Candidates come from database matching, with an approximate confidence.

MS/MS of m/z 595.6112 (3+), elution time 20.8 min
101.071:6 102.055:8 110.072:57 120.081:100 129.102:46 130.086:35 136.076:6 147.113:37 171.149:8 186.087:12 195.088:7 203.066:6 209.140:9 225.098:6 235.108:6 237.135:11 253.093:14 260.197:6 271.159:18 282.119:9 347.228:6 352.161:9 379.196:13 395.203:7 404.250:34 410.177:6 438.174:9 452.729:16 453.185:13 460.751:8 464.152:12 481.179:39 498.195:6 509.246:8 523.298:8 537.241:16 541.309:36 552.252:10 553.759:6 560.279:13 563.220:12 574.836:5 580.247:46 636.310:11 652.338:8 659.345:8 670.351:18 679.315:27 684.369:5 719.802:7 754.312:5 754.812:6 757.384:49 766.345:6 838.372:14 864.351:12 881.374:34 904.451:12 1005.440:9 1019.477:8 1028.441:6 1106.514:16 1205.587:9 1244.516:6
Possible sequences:
#1 (carb)-GQDHVVSDFSEHGSLK [75%]
#2 none of these [25%]
Fragment ions: Q immonium = 101.07; E immonium = 102.06; H immonium = 110.07; F immonium = 120.08; y1-H2O = 129.10; y1-NH3 = 130.09; y1 = 147.11; int. HG = 195.09; int. SD = 203.07; int. HV-CO = 209.14; int. DH-CO = 225.10; int. FS = 235.11; int. HV = 237.14; int. DH = 253.09; y2 = 260.20; y5^2 = 271.16; int. HGS = 282.12; y3 = 347.23; int. DHV = 352.16; y7^2 = 379.20; int. HGSL = 395.20; y4 = 404.25; y8^2 = 452.73; a4 = 453.19; b4-NH3 = 464.15; b4 = 481.18; y5-H2O = 523.30; y5 = 541.31; a5 = 552.25; y10^2 = 553.76; b5-NH3 = 563.22; b5 = 580.25; y6-H2O = 652.34; y6 = 670.35; b6 = 679.32; b13^2 = 719.80; b14-H2O^2 = 754.31; b14-NH3^2 = 754.81; y7 = 757.38; b7 = 766.35; b8-NH3 = 864.35; b8 = 881.37; y8 = 904.45; y9 = 1019.48; b9 = 1028.44; y10 = 1106.51; y11 = 1205.59; b11 = 1244.52

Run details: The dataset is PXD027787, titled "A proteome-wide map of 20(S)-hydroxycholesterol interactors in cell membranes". Derived from Mus musculus. Conditions of this sample: strain: NIH3T3; material: cell lysate; extract: biotinylated 20(S)-hydroxycholesterol probe pulldown. Peptides were generated by digestion with trypsin. Note that fragmentation was by HCD.